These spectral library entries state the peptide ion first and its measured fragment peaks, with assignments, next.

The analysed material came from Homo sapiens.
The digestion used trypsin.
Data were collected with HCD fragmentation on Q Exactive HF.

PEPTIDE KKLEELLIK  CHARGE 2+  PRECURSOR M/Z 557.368
84.045/12% = imm. E-H2O
84.081/100% = imm. K-NH3
86.097/97% = imm. L/I
87.056/5%
88.040/3%
101.071/10%
101.108/8% = a1
102.055/8% = imm. E
110.072/23%
112.087/3%
115.087/3%
120.081/16%
127.086/3%
128.107/5%
129.102/94% = y1-H2O
130.087/20% = y1-NH3
136.076/18%
143.118/3%
147.113/44% = y1
155.081/3%
157.133/6%
158.092/3%
159.076/5%
159.092/7%
171.112/3%
171.150/3%
173.129/18%
175.119/23%
183.112/7%
186.124/3%
187.071/3%
187.107/3%
187.144/9%
197.128/4%
197.165/3%
199.180/4%
200.139/6%
201.124/17%
205.460/4%
207.113/5%
215.140/6%
222.161/4%
226.155/5%
227.175/3%
229.119/5%
235.108/4%
240.170/3% = b2-NH3
242.186/3% = y2-H2O
243.134/5%
257.197/9% = b2
260.197/13% = y2
261.643/3%
272.172/5%
288.203/5%
296.198/3%
300.204/9%
302.113/3%
330.168/4%
370.284/5% = b3
372.179/6% = internal-LEE
373.151/4%
373.282/3% = y3
413.770/3%
415.195/4%
428.296/4%
436.727/9%
456.740/3%
457.262/4%
457.702/3%
484.803/3% = y8-NH3(2+)
485.256/8%
486.240/4%
486.367/4% = y4
493.320/9% = y8(2+)
499.337/8%
507.787/3%
539.234/3%
548.254/4%
548.857/11% = prec-NH3(2+)
571.318/3%
598.346/8%
615.344/5%
628.361/3%
685.424/7%
726.442/5% = y6-H2O
727.428/3% = y6-NH3
730.359/3%
741.453/8% = b6
742.440/3%
744.451/9% = y6
745.442/3%
775.398/4%
800.445/12%
839.524/6% = y7-H2O
854.538/18% = b7
857.536/34% = y7
913.525/7%
967.626/10% = b8
968.612/4% = y8-NH3
985.633/16% = y8
Probability correct: 0.99

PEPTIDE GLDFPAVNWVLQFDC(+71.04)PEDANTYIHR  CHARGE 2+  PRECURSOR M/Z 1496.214
212.103/5%
233.129/7%
261.126/5%
268.166/12% = internal-PAV
272.171/9%
286.139/18% = b3
301.129/5% = internal-NW
312.179/22% = y2
382.210/14% = internal-PAVN
383.196/4%
400.196/10%
405.212/6% = a4
425.264/14% = y3
433.206/5% = b4
502.255/6%
507.292/5%
530.259/8% = b5
535.290/5%
540.298/5%
553.293/7%
568.287/12% = internal-PAVNW
588.325/11% = y4
601.300/10% = b6
650.328/8%
667.355/12% = internal-PAVNWV
672.364/8%
684.217/5%
689.379/9% = y5
700.367/17% = b7
769.385/6%
780.437/7%
784.414/5%
786.399/5% = y6-NH3
797.381/9% = b8-NH3
803.417/14% = y6
814.418/11% = b8
815.410/4%
874.454/65% = y7
908.493/5%
952.481/6%
972.477/6%
983.465/13% = b9-NH3
989.484/17% = y8
990.471/7%
1000.487/17% = b9
1055.565/5%
1056.555/5%
1064.538/5%
1082.544/12% = b10-NH3
1083.528/7%
1099.561/14% = b10
1146.528/9% = y18(2+)
1170.588/9%
1195.608/6% = b11-NH3
1196.580/6%
1212.641/10% = b11
1215.578/63% = y10
1271.603/10% = y21-NH3(2+)
1280.108/20% = y21(2+)
1340.677/7% = b12
1345.646/6%
1353.656/14% = y22(2+)
1371.625/6% = y11-H2O
1372.613/6% = y11-NH3
1376.686/5%
1389.626/100% = y11
1405.677/5%
1435.695/5%
1452.750/14%
1455.700/5%
1475.760/5%
1478.754/12%
1479.712/10%
1487.238/7%
1487.717/23% = prec-NH3(2+)
1491.730/5%
1504.659/46% = y12
1506.684/6%
1602.806/6% = b14
1651.727/65% = y13
1731.803/5%
1761.788/9% = y14-H2O
1762.766/24% = y14-NH3
1764.833/6%
1779.789/46% = y14
1875.884/10%
1876.849/6%
1892.877/93% = y15
1975.895/5%
1991.937/43% = y16
2117.990/6% = b18
2170.085/6%
2178.038/28% = y17
2275.071/8%
2292.067/40% = y18
2391.153/8% = y19
2462.249/5%
2463.088/10%
2559.243/8% = y21
2818.321/5%
Probability correct: 0.99